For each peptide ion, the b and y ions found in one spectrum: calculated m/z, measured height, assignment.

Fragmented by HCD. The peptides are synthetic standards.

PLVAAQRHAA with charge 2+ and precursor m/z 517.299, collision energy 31
211.144, int 99 (b2)
310.213, int 26 (b3)
381.250, int 12 (b4)
412.230, int 31 (y8 2+)
437.256, int 18 (b8 2+)
468.772, int 20 (y9 2+)
472.775, int 40 (b9 2+)
582.311, int 18 (y5)
653.348, int 36 (y6)
724.385, int 89 (y7)
823.453, int 100 (y8)
936.537, int 20 (y9)

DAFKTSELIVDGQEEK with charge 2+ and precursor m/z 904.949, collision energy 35
147.113, int 34 (y1)
187.071, int 28 (b2)
334.140, int 18 (b3)
405.198, int 17 (y3)
462.235, int 8 (b4)
533.257, int 10 (y4)
563.282, int 33 (b5)
590.278, int 100 (y5)
650.314, int 4 (b6)
705.305, int 64 (y6)
738.383, int 19 (y13 2+)
779.357, int 10 (b7)
804.373, int 62 (y7)
811.917, int 7 (y14 2+)
847.436, int 6 (y15 2+)
892.441, int 13 (b8)
917.457, int 34 (y8)
1005.525, int 8 (b9)
1030.542, int 23 (y9)
1104.594, int 5 (b10)
1159.584, int 11 (y10)
1219.620, int 2 (b11)
1246.616, int 30 (y11)
1347.664, int 37 (y12)
1475.759, int 3 (y13)

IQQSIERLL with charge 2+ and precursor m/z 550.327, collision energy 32
132.102, int 17 (y1)
242.150, int 29 (b2)
245.186, int 7 (y2)
370.208, int 6 (b3)
401.287, int 9 (y3)
428.238, int 6 (b7 2+)
484.780, int 34 (b8 2+)
530.330, int 19 (y4)
643.414, int 13 (y5)
730.446, int 44 (y6)
855.468, int 17 (b7)
858.504, int 100 (y7)
986.563, int 15 (y8)

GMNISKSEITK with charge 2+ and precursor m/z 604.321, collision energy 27
147.113, int 27 (y1)
189.069, int 20 (b2)
248.160, int 28 (y2)
303.112, int 60 (b3)
361.245, int 11 (y3)
396.727, int 3 (y7 2+)
416.196, int 12 (b4)
424.203, int 2 (b8 2+)
453.269, int 5 (y8 2+)
490.287, int 4 (y4)
503.228, int 8 (b5)
510.290, int 66 (y9 2+)
531.268, int 4 (b10 2+)
575.810, int 6 (y10 2+)
577.319, int 21 (y5)
705.414, int 14 (y6)
792.446, int 100 (y7)
847.398, int 12 (b8)
905.530, int 23 (y8)
960.482, int 17 (b9)
1019.573, int 21 (y9)
1061.530, int 10 (b10)

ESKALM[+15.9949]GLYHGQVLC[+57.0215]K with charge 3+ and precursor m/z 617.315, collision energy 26
147.113, int 29 (y1)
307.143, int 57 (y2)
420.228, int 14 (y3)
421.221, int 71 (y7 2+)
502.753, int 29 (y8 2+)
519.296, int 14 (y4)
573.784, int 14 (b10 2+)
587.805, int 29 (y10 2+)
661.323, int 43 (y11 2+)
704.376, int 86 (y6)
715.858, int 29 (b13 2+)
717.865, int 71 (y12 2+)
753.384, int 100 (y13 2+)
772.401, int 29 (b14 2+)
841.435, int 43 (y7)
1004.498, int 29 (y8)

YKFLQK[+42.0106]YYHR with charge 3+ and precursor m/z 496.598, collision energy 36
156.593, int 2 (y2 2+)
175.119, int 62 (y1)
238.124, int 3 (y3 2+)
292.166, int 18 (b2)
312.178, int 46 (y2)
319.656, int 2 (y4 2+)
404.709, int 11 (y5 2+)
425.745, int 2 (b6 2+)
439.234, int 15 (b3)
468.738, int 7 (y6 2+)
475.241, int 81 (y3)
525.280, int 17 (y7 2+)
552.318, int 6 (b4)
598.814, int 11 (y8 2+)
638.305, int 100 (y4)
662.862, int 12 (y9 2+)
680.377, int 5 (b5)
808.410, int 79 (y5)
850.482, int 2 (b6)
936.469, int 69 (y6)
1049.553, int 23 (y7)
1196.621, int 11 (y8)